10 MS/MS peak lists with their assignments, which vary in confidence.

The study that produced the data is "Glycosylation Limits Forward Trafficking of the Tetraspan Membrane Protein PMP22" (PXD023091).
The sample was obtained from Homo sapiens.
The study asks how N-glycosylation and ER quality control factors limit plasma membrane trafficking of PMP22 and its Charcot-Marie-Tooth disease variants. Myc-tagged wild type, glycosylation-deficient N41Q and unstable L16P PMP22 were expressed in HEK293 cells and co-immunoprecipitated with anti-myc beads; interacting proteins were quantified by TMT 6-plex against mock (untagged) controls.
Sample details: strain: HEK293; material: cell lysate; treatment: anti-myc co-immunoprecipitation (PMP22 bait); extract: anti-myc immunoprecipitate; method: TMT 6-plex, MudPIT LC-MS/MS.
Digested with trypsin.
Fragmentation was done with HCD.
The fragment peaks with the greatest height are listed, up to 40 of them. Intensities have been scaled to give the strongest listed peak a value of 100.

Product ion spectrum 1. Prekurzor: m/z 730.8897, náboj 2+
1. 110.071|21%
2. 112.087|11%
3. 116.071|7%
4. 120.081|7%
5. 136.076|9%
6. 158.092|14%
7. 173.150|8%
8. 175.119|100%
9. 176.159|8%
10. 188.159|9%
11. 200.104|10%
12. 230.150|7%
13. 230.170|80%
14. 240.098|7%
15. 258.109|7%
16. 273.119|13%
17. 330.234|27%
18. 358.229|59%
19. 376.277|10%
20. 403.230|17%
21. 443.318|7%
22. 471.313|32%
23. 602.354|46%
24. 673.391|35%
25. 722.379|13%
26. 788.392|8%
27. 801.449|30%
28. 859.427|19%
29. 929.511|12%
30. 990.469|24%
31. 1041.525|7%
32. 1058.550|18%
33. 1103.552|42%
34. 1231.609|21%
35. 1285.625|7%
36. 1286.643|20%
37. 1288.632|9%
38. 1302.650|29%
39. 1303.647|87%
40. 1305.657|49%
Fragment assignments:
175.119  y1
403.230  y3
788.392  y6
859.427  y7
990.469  y8
1103.552  y9
358.229  b1
471.313  b2
602.354  b3
673.391  b4
801.449  b5
929.511  b6
1058.550  b7
158.092  y1-NH3
273.119  y2-NH3
1041.525  b7-NH3
330.234  a1
443.318  a2
722.379  precursor-NH3++
200.104  internal-AQ
240.098  internal-QE-H2O
258.109  internal-QE
112.087  Imm-R-NH3
230.170  cleaved tag
Candidate: [TMT6plex]-QLMAQQELDR, 99%
Theoretical neutral mass: 1459.7656 Da | Share of listed intensity explained: 67%

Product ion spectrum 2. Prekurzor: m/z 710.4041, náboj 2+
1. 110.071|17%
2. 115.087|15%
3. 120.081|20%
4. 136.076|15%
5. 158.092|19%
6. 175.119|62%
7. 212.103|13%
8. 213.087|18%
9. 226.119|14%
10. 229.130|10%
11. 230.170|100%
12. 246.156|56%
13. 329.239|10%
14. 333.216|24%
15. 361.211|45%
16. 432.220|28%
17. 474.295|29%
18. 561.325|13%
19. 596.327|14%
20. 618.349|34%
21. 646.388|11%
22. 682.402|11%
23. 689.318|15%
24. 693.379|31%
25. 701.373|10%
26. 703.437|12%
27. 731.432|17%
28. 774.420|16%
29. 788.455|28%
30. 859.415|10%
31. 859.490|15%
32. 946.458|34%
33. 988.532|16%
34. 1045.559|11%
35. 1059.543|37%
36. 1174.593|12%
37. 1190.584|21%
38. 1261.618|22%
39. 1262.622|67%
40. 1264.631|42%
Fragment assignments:
175.119  y1
646.388  y6
329.239  b1
774.420  b6
158.092  y1-NH3
230.170  cleaved tag
Candidate: [TMT6plex]-VATGTDLLSGTR, 90%
Theoretical neutral mass: 1418.7932 Da | Share of listed intensity explained: 22%

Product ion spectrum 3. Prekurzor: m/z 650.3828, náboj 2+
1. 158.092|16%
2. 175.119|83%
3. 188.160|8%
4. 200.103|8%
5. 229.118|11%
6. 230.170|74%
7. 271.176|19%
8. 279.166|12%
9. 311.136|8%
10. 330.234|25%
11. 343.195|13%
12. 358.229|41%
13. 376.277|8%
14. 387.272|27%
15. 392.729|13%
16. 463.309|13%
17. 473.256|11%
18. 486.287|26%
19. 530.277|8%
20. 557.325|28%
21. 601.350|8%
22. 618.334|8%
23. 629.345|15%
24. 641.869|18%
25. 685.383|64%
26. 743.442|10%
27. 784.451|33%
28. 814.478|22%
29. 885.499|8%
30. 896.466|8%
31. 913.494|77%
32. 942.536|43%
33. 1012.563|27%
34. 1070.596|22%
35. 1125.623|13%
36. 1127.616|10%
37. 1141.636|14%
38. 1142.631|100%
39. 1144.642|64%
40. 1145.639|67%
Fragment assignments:
175.119  y1
387.272  y3
743.442  y6
814.478  y7
942.536  y8
358.229  b1
486.287  b2
557.325  b3
685.383  b4
784.451  b5
913.494  b6
1012.563  b7
158.092  y1-NH3
271.176  y2-NH3
896.466  b6-NH3
330.234  a1
885.499  a6
641.869  precursor-NH3++
200.103  internal-QA
229.118  internal-VE
230.170  cleaved tag
Candidate: [TMT6plex]-QQAQVEVIR, 99%
Theoretical neutral mass: 1298.7509 Da | Share of listed intensity explained: 62%

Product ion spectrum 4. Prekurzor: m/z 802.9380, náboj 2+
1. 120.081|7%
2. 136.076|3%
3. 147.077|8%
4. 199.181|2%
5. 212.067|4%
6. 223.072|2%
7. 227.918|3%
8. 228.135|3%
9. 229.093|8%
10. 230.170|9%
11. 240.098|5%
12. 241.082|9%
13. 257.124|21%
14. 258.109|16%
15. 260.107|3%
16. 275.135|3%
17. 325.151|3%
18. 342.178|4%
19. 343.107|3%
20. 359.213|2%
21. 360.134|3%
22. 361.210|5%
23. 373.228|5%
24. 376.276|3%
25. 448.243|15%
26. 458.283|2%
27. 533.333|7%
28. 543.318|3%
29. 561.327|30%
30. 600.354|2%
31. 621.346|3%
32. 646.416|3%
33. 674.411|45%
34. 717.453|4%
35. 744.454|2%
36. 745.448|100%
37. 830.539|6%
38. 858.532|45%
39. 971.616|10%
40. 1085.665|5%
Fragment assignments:
147.077  y1
275.135  y2
361.210  b1
448.243  b2
561.327  b3
674.411  b4
745.448  b5
858.532  b6
971.616  b7
1085.665  b8
257.124  y2-H2O
258.109  y2-NH3
543.318  b3-H2O
533.333  a3
646.416  a4
717.453  a5
830.539  a6
228.135  internal-IN
229.093  internal-NN
260.107  internal-MQ
342.178  internal-INN
360.134  internal-NNM
230.170  cleaved tag
Candidate: [TMT6plex]-MSILAIINNMQQ, 99%
Theoretical neutral mass: 1603.8629 Da | Share of listed intensity explained: 86%

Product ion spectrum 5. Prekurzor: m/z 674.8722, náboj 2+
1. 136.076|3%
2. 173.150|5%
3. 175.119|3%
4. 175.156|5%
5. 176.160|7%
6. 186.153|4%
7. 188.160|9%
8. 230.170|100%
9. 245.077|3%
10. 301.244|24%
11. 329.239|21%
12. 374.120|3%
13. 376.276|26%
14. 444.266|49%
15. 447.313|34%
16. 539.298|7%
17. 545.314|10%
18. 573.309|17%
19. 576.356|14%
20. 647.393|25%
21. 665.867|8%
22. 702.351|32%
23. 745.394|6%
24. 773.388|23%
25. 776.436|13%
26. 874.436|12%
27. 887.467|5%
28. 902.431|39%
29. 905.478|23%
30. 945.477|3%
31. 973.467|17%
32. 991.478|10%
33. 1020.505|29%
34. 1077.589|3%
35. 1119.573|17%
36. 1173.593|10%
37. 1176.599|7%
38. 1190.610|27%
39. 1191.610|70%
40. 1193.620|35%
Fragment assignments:
376.276  y1
447.313  y2
576.356  y3
647.393  y4
776.436  y5
905.478  y6
1020.505  y7
329.239  b1
444.266  b2
573.309  b3
702.351  b4
773.388  b5
902.431  b6
973.467  b7
887.467  y6-H2O
301.244  a1
545.314  a3
745.394  a5
874.436  a6
945.477  a7
665.867  precursor-H2O++
245.077  internal-DE
374.120  internal-DEE
230.170  cleaved tag
Candidate: [TMT6plex]-VDEEAEAK[TMT6plex], 99%
Theoretical neutral mass: 1347.7288 Da | Share of listed intensity explained: 71%

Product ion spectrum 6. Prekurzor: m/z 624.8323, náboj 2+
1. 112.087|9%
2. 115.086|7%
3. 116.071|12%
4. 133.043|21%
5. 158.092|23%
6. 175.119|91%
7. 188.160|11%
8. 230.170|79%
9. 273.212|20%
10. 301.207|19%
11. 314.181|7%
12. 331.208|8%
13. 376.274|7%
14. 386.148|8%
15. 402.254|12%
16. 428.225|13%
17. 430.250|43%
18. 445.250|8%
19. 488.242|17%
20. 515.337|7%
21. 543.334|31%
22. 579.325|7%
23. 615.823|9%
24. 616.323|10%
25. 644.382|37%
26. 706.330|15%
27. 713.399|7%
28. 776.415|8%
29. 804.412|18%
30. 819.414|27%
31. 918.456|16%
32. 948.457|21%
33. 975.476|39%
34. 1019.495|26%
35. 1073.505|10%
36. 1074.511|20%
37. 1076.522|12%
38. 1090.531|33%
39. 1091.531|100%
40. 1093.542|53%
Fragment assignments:
175.119  y1
331.208  y3
445.250  y4
706.330  y6
819.414  y7
948.457  y8
301.207  b1
430.250  b2
543.334  b3
644.382  b4
804.412  b5
918.456  b6
975.476  b7
158.092  y1-NH3
314.181  y3-NH3
428.225  y4-NH3
273.212  a1
402.254  a2
515.337  a3
776.415  a5
615.823  precursor-H2O++
616.323  precursor-NH3++
112.087  Imm-R-NH3
133.043  Imm-C(cam)
230.170  cleaved tag
Candidate: [TMT6plex]-AELTC[Carbamidomethyl]NGVR, 99%
Theoretical neutral mass: 1247.6495 Da | Share of listed intensity explained: 64%

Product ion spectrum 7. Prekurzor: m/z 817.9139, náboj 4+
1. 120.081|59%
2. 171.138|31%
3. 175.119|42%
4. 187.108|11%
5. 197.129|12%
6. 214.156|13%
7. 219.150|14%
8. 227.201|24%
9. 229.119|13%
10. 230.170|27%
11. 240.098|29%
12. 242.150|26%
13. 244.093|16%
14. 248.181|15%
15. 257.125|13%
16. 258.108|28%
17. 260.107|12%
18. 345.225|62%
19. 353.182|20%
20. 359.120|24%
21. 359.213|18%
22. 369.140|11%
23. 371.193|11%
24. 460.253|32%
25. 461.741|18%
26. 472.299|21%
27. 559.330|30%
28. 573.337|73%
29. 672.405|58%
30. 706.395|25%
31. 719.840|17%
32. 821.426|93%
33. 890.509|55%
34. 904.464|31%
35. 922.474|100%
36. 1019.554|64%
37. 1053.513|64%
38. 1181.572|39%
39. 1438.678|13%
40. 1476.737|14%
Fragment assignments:
175.119  y1
345.225  y3
460.253  y4
573.337  y5
672.405  y6
890.509  y8
1019.554  y9
1476.737  y14
359.213  b1
472.299  b2
559.330  b3
706.395  b4
821.426  b5
922.474  b6
1053.513  b7
1181.572  b8
1438.678  b10
904.464  b6-H2O
214.156  internal-LQ-CO
229.119  internal-VE
240.098  internal-QE-H2O
242.150  internal-LQ
244.093  internal-GAD
257.125  internal-QQ
258.108  internal-QE
260.107  internal-MQ
353.182  internal-QEL-H2O
359.120  internal-GADD
371.193  internal-QEL
120.081  Imm-F
230.170  cleaved tag
Candidate: [TMT6plex]-EISFDTMQQELQIGADDVEAFVIDAVR, 99%
Theoretical neutral mass: 3267.6172 Da | Share of listed intensity explained: 88%

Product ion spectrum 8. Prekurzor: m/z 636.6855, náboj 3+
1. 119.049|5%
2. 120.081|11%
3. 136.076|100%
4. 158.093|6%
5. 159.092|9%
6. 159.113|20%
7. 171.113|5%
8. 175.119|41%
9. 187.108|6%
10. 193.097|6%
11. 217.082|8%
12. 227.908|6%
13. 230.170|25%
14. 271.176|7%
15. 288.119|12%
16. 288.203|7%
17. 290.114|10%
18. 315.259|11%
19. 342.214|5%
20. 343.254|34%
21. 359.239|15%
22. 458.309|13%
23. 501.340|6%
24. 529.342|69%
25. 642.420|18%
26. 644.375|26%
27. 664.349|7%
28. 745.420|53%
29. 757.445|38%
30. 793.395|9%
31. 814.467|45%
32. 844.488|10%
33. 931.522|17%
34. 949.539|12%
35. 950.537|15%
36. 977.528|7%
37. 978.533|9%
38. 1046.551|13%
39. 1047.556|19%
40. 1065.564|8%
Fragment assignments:
175.119  y1
288.203  y2
359.239  y3
458.309  y4
644.375  y6
745.420  y7
844.488  y8
931.522  y9
343.254  b1
642.420  b3
757.445  b4
814.467  b5
977.528  b6
158.093  y1-NH3
271.176  y2-NH3
342.214  y3-NH3
1046.551  b7-H2O
315.259  a1
501.340  a2
949.539  a6
159.113  internal-SV-CO
171.113  internal-AV
187.108  internal-SV
217.082  internal-TD
288.119  internal-TDA
136.076  Imm-Y
159.092  Imm-W
230.170  cleaved tag
978.533  b6 iso1
Candidate: [TMT6plex]-LWLDGYSVTDAVALR, 99%
Theoretical neutral mass: 1907.0356 Da | Share of listed intensity explained: 78%

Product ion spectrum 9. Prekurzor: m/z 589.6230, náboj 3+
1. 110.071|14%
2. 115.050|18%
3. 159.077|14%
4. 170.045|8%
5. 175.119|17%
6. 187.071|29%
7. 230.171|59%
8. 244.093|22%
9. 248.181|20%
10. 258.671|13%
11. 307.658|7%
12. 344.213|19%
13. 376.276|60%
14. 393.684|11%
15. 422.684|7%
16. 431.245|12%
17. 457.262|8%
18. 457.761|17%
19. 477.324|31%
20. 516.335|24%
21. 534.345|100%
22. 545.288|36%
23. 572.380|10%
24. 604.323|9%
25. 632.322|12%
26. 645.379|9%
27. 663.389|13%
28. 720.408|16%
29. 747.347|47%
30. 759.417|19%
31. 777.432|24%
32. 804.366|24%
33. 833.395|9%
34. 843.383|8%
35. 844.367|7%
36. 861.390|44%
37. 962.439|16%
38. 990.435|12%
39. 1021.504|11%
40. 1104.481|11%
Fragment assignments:
376.276  y1
477.324  y2
534.345  y3
663.389  y4
720.408  y5
777.432  y6
344.213  b1
431.245  b2
545.288  b3
632.322  b4
747.347  b5
804.366  b6
861.390  b7
990.435  b8
1104.481  b10
516.335  y3-H2O
258.671  y3-H2O++
645.379  y4-H2O
759.417  y6-H2O
843.383  b7-H2O
844.367  b7-NH3
604.323  a4
833.395  a7
962.439  a8
115.050  internal-GG
159.077  internal-GT
187.071  internal-GE
244.093  internal-GGE
230.171  cleaved tag
Candidate: [TMT6plex]-NSNSDGGEGGEGTK[TMT6plex], 99%
Theoretical neutral mass: 1765.8484 Da | Share of listed intensity explained: 85%

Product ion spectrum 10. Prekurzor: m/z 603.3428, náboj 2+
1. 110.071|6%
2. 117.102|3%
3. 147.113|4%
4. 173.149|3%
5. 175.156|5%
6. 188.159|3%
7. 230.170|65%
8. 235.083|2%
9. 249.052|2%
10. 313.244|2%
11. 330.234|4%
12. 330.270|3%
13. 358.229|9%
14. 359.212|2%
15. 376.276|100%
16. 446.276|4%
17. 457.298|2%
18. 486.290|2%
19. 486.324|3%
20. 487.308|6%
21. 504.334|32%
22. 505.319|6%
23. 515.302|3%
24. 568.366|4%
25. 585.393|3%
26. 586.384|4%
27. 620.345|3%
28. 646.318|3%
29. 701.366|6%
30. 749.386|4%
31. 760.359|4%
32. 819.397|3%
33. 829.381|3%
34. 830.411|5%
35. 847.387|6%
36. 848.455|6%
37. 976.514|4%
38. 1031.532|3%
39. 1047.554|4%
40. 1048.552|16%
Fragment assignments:
376.276  y1
359.212  b1
830.411  b6
230.170  cleaved tag
Candidate: [TMT6plex]-EEGAVDK[TMT6plex], 45%; alternatively something else, 55%